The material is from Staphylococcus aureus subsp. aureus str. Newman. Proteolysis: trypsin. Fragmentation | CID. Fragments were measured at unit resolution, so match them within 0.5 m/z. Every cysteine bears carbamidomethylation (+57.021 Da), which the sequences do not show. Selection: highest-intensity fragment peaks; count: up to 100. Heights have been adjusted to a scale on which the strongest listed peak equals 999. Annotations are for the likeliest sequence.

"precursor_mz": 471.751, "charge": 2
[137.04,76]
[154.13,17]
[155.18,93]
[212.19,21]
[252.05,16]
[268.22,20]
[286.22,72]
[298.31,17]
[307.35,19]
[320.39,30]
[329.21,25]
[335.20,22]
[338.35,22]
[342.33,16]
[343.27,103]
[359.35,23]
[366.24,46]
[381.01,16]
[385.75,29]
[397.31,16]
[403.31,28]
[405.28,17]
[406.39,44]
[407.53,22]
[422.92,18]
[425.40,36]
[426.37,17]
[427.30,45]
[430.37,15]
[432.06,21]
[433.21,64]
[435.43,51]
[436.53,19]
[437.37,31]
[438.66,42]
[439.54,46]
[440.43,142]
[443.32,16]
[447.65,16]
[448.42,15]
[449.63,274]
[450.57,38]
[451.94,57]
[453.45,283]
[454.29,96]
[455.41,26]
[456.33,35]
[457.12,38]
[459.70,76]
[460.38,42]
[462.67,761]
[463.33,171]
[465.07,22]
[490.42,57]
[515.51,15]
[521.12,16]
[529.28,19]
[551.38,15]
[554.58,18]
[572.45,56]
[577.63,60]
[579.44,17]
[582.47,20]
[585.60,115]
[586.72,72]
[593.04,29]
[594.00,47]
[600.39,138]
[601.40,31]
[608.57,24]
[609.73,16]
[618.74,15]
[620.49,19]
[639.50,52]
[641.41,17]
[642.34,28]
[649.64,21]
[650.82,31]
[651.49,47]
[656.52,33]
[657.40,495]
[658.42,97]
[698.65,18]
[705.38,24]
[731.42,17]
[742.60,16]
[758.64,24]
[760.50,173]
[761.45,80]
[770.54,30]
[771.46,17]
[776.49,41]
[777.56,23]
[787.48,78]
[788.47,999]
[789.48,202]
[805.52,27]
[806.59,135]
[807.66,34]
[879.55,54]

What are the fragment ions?
y1	155.18
y2	286.22
y3	343.27
y4	490.42
y6	705.38
y7	776.49
b3	366.24
b4	453.45
b5	600.39
b6	657.40
b7	788.47
y2-H2O	268.22
b5-H2O	582.47
a3	338.35
a7	760.50
parent-H2O 2+	462.67
b4 isotope	454.29
b5 isotope	601.40
b6 isotope	658.42
y7 isotope	777.56
b7 isotope	789.48

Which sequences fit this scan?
{"R(+10)AQSFGMK(+8)": "99%"}